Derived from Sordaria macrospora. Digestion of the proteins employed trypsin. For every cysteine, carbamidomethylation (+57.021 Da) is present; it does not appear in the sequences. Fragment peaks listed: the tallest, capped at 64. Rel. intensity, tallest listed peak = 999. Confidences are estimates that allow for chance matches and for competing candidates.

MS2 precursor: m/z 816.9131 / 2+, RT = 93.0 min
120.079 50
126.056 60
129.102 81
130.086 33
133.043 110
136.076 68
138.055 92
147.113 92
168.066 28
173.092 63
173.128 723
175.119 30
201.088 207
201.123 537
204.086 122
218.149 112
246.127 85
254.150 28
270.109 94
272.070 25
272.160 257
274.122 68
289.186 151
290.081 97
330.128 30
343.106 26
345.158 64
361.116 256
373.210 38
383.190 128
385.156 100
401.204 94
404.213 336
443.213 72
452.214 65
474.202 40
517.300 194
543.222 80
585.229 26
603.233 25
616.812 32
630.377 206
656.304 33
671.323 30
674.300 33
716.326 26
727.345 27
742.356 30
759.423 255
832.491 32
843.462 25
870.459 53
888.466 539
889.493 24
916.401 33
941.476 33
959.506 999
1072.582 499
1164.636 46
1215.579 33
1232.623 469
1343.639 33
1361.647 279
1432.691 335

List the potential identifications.
SIAECLAEELIN[Deamidated]AAK
Est. probability: 99%

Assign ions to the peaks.
959.506 y9
173.128 a2
888.466 y8
201.123 b2
1072.582 y10
1232.623 y11
404.213 y4
1432.691 y13
1361.647 y12
272.160 b3
361.116 AEC internal
759.423 y7
201.088 AE internal
630.377 y6
517.300 y5
289.186 y3
383.190 b4-H2O
218.149 y2
133.043 imm(C(cam))
290.081 EC internal
401.204 b4
147.113 y1
246.127 CL-CO internal
129.102 y1-H2O
543.222 b5-H2O
443.213 LAEE internal
274.122 CL internal
345.158 CLA internal
173.092 AE-CO internal
870.459 y8-H2O
474.202 IAEC internal
373.210 a4
1215.579 y11-NH3
656.304 b6-H2O
941.476 y9-H2O
130.086 y1-NH3
1343.639 y12-H2O
616.812 y11²⁺
330.128 AEE internal
254.150 b3-H2O
727.345 b7-H2O
343.106 AEC-H2O internal
272.070 EC-H2O internal

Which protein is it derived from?
Small ribosomal subunit protein uS7 domain-containing protein (SMACR_08178, A0A8S8ZMV6), residues 177 to 191.

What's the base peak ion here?
For m/z 959.506, the assignment is y9: the last 9 residues (AEELINAAK), charge 1+.

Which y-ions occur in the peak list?
y1, y2, y3, y4, y5, y6, y7, y8, y9, y10, y11, y12 and y13.

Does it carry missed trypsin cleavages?
Zero missed sites.